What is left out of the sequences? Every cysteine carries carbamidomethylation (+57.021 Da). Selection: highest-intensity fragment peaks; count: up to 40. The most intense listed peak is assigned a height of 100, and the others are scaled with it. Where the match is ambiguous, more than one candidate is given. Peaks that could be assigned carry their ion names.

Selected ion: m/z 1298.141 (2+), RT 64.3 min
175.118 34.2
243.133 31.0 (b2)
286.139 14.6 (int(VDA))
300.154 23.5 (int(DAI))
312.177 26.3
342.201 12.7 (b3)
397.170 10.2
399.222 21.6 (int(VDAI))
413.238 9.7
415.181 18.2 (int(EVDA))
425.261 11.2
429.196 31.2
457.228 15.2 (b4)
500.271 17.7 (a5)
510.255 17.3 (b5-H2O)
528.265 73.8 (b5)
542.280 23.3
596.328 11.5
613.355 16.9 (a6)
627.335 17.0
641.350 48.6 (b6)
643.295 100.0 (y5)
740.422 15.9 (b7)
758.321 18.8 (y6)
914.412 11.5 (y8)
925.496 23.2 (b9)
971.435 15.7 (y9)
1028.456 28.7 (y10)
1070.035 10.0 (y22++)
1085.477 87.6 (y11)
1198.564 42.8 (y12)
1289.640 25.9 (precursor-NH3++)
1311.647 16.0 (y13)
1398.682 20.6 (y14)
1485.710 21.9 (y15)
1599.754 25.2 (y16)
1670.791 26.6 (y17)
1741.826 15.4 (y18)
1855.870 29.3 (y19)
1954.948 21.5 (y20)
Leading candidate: LEVDAIVNAANSSLLGGGGVDGCIHR[Deamidated] [99%]
Formula: C108H179N33O39S; Monoisotopic mass: 2594.2759 Da; Explained intensity: 83%; Cleavages seen: 19 of 25; Protein match: ADP-ribose glycohydrolase MACROD1 (MACROD1, Q9BQ69); Protein positions: 164-189; Protein's organism: Homo sapiens; Measured neutral mass: 2594.267 Da

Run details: Organism of origin: Homo sapiens. The peptides result from digestion with trypsin. The spectra were recorded with HCD fragmentation.